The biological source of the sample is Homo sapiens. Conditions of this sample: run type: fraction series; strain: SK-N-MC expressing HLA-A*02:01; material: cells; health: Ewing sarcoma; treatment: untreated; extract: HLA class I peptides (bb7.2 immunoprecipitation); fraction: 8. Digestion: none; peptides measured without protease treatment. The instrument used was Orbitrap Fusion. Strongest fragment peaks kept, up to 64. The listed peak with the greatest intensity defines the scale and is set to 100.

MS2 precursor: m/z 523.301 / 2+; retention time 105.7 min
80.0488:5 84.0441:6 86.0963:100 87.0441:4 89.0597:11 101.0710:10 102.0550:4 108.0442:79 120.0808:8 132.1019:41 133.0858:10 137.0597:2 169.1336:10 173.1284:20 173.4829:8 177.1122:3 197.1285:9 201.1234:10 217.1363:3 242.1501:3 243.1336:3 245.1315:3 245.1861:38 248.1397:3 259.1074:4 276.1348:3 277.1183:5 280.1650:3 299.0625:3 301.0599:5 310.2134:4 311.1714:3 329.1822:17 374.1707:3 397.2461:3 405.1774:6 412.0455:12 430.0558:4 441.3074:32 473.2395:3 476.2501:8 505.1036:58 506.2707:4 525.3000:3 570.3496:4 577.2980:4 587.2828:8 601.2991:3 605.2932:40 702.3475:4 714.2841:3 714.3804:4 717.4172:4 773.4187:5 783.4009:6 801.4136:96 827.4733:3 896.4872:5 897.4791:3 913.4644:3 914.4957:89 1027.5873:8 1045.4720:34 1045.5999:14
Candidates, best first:
1. SLQFEPVLL	99%
Modified residues: none | Elemental formula: C50H80N10O14 | Calculated monoisotopic mass: 1044.5855 Da | Cleavages seen: 7 of 8
Identified fragments:
- 132.1019: y_1
- 245.1861: y_2
- 441.3074: y_4
- 570.3496: y_5
- 717.4172: y_6
- 201.1234: b_2
- 329.1822: b_3
- 476.2501: b_4
- 605.2932: b_5
- 702.3475: b_6
- 801.4136: b_7
- 914.4957: b_8
- 827.4733: y_7-18
- 311.1714: b_3-18
- 587.2828: b_5-18
- 783.4009: b_7-18
- 896.4872: b_8-18
- 897.4791: b_8-17
- 173.1284: a_2
- 577.2980: a_5
- 773.4187: a_7
- 1045.5999: p
- 169.1336: int PV-28
- 197.1285: int PV
- 242.1501: int LQ
- 248.1397: int QF-28
- 259.1074: int FE-18
- 276.1348: int QF
- 277.1183: int FE
- 310.2134: int PVL
- 374.1707: int FEP
- 405.1774: int QFE
- 473.2395: int FEPV
- 84.0441: E-18 immonium
- 86.0963: L/I immonium
- 101.0710: Q immonium
- 102.0550: E immonium
- 120.0808: F immonium